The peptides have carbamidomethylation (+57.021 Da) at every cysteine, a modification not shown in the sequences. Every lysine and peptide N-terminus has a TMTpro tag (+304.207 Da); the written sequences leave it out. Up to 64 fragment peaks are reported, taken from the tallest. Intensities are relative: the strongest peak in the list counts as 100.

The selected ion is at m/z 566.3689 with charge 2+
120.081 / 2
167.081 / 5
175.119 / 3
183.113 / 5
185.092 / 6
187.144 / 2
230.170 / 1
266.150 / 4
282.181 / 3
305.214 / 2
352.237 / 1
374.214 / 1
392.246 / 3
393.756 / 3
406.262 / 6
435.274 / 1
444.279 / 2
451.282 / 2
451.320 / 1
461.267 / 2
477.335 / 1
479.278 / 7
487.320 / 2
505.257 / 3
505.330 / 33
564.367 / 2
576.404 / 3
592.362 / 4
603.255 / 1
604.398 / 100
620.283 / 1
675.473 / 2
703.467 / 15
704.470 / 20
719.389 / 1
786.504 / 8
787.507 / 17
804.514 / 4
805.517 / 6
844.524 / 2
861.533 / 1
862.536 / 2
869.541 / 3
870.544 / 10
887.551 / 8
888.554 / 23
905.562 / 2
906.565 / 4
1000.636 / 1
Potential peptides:
1. SIVVSPIL	95%
Mods: only the fixed ones | Theoretical neutral mass: 1130.7236 Da | Precursor mass error: -0.3 ppm | Share of listed intensity explained: 54% | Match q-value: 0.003 | From protein: Cadherin-13 (Cdh13, F1M7X3) | Measured neutral mass: 1130.723 Da | Cleavage: one end was not made by the enzyme | Order taken from the database: S5-P6
Fragment ions:
167.081 internal SP-18
185.092 internal SP
305.214 intact tag
392.246 b1
477.335 a2
487.320 b2-18
505.330 b2
576.404 a3
604.398 b3
675.473 a4
703.467 b4
869.541 b6-18
887.551 b6
1000.636 b7

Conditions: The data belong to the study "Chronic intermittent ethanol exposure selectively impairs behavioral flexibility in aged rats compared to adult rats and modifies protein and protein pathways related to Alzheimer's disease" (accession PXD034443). The analysed material came from Rattus norvegicus. The protease used was trypsin. Spectra were acquired on Q Exactive HF.